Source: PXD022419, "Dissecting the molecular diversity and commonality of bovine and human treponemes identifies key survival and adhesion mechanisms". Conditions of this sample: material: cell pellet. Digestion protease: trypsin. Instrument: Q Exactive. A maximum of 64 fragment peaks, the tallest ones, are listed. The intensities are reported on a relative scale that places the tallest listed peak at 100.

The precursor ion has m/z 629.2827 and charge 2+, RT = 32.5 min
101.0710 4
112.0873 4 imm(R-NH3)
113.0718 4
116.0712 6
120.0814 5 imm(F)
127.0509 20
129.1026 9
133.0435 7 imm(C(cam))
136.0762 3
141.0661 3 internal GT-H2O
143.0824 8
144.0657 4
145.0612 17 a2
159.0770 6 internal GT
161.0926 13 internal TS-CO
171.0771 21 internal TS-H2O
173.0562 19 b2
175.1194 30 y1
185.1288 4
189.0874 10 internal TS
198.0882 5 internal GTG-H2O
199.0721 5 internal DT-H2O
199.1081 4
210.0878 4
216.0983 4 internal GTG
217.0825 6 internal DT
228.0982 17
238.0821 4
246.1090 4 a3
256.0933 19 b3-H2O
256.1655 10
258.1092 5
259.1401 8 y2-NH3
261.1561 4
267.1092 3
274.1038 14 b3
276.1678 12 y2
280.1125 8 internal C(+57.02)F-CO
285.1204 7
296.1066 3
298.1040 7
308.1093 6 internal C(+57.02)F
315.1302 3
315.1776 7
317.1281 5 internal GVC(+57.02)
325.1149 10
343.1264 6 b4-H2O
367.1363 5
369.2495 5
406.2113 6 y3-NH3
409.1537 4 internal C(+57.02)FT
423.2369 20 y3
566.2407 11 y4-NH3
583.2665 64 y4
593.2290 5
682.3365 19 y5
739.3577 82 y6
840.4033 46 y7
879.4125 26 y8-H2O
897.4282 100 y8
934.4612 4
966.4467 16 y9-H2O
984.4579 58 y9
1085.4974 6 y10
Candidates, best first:
1. GDTSGTGVC(+57.02)FTR, 0.99
Modifications: carbamidomethylation on C9 | Calculated mass: 1256.5456 Da | Cleavages seen: 10 of 11 | Protein: Pyruvate, phosphate dikinase (ppdK, A0A0B7GVS2) | Location: 263-274 | Residues the ladder does not order: G1-D2